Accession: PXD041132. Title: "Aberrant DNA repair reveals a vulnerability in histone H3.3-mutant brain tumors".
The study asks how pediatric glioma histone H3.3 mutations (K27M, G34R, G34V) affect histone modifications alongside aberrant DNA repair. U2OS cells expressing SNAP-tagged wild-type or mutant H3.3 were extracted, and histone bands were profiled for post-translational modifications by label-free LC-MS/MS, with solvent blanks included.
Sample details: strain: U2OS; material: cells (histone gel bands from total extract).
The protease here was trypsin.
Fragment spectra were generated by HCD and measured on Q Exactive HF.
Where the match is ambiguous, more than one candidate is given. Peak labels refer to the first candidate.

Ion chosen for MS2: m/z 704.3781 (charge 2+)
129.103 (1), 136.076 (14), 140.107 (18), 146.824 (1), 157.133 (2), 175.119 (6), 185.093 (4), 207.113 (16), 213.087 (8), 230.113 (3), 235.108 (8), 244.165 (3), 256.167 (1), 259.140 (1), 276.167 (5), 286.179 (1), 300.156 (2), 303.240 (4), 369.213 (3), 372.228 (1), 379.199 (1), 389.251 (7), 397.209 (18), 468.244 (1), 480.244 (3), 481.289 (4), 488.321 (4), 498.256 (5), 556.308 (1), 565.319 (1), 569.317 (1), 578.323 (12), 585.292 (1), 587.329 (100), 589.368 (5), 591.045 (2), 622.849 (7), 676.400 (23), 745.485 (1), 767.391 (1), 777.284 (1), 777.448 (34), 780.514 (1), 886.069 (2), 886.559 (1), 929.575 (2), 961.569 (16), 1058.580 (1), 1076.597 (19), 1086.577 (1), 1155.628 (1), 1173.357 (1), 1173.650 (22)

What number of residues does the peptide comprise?
12 residues.

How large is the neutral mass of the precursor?
It is 1406.742 Da, since (m/z − 1.00728) × 2 gives that value.

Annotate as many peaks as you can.
- 175.119: y(1)+
- 276.167: y(2)+
- 389.251: y(3)+
- 488.321: y(4)+
- 589.368: y(5)+
- 676.400: y(6)+
- 777.448: y(7)+
- 961.569: y(8)+
- 481.289: y(8)++
- 1076.597: y(9)+
- 1173.650: y(10)+
- 587.329: y(10)++
- 622.849: y(11)++
- 235.108: b(2)+
- 259.140: y(2)-NH3+
- 372.228: y(3)-NH3+
- 1058.580: y(9)-H2O+
- 578.323: y(10)-H2O++
- 207.113: a(2)+
- 185.093: int. PD-CO
- 213.087: int. PD
- 286.179: int. K[+56.0262]T
- 300.156: int. DK[+56.0262]
- 397.209: int. PDK[+56.0262]
- 468.244: int. APDK[+56.0262]
- 498.256: int. PDK[+56.0262]T
- 585.292: int. PDK[+56.0262]TS
- 136.076: imm(Y)

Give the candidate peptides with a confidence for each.
1) YAPDK[+56.0262]TSTVLTR | 0.90

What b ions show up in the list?
b2.

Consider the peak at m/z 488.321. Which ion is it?
That's y(4)+ at m/z 488.321, in other words the last 4 residues (VLTR), charge 1+.

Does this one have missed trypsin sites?
Count: 0.